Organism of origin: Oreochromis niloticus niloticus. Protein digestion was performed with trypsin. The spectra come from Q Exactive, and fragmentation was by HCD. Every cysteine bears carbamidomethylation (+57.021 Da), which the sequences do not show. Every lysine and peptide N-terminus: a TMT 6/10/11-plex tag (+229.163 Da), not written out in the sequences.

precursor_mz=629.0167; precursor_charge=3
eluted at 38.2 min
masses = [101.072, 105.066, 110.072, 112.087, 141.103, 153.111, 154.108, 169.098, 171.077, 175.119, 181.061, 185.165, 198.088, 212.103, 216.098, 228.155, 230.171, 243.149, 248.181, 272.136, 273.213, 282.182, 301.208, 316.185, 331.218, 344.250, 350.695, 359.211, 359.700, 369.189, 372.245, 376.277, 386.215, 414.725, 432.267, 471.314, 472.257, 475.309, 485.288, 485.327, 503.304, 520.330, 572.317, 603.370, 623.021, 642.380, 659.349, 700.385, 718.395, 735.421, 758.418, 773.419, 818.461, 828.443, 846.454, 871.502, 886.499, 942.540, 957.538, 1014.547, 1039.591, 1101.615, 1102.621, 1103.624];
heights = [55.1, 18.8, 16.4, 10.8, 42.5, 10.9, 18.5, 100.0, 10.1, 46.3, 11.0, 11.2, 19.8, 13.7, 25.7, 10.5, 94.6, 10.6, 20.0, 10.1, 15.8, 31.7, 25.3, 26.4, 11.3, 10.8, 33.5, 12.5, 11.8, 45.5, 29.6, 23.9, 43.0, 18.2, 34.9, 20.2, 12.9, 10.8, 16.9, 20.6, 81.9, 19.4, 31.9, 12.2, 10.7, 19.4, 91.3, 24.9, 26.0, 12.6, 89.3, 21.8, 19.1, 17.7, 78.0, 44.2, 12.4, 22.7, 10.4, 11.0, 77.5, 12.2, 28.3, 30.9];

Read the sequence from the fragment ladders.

Charge 3+ and m/z 629.0167 put the neutral mass of the precursor at 1884.028 Da.

y series, reading in from the C-terminus, initial value water plus a proton (19.018):
y1 175.119: +156.101 = R
y3 386.215: +211.096 = tentatively N + P, order unknown
y4 485.288: +99.073 = V
y5 572.317: +87.029 = S
y6 659.349: +87.032 = S
y7 758.418: +99.069 = V
y8 871.502: +113.084 = L/I
y9 942.540: +71.038 = A
y10 1039.591: +97.051 = P
Remainder from the last y ion to MH+: 845.44 = an open gap

Series: b; read from: N-terminus; start: a proton (1.007):
b1 331.218: +330.211 = T with the terminal +229.16
b2 432.267: +101.049 = T
b3 503.304: +71.037 = A
b5 718.395: +215.091 = tentatively N + T, or Q + S, order unknown
b6 846.454: +128.059 = Q
b8 1014.547: +168.093 = tentatively A + P, order unknown

Together the steps give TTA{215.091}QPALVSSV{211.096}R, with each open stretch written as its mass. Each L may be isoleucine.

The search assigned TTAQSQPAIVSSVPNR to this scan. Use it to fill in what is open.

- QS: calculated 215.091, observed 215.091
- PN: calculated 211.096, observed 211.096
The peptide's calculated mass is 1884.027 Da.

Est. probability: 0.99
Fragment ions:
101.072  Q immonium
112.087  R-NH3 immonium
141.103  int(PA-CO)
169.098  int(PA)
175.119  y1
198.088  int(QS-H2O)
212.103  int(PN)
216.098  int(QS)
230.171  intact tag
272.136  y2-NH3
282.182  int(PAI)
331.218  b1
369.189  y3-NH3
386.215  y3
432.267  b2
475.309  a3
485.288  y4
503.304  b3
572.317  y5
623.021  p-H2O³⁺
659.349  y6
700.385  b5-H2O
718.395  b5
758.418  y7
818.461  a6
828.443  b6-H2O
846.454  b6
871.502  y8
942.540  y9
1014.547  b8
1039.591  y10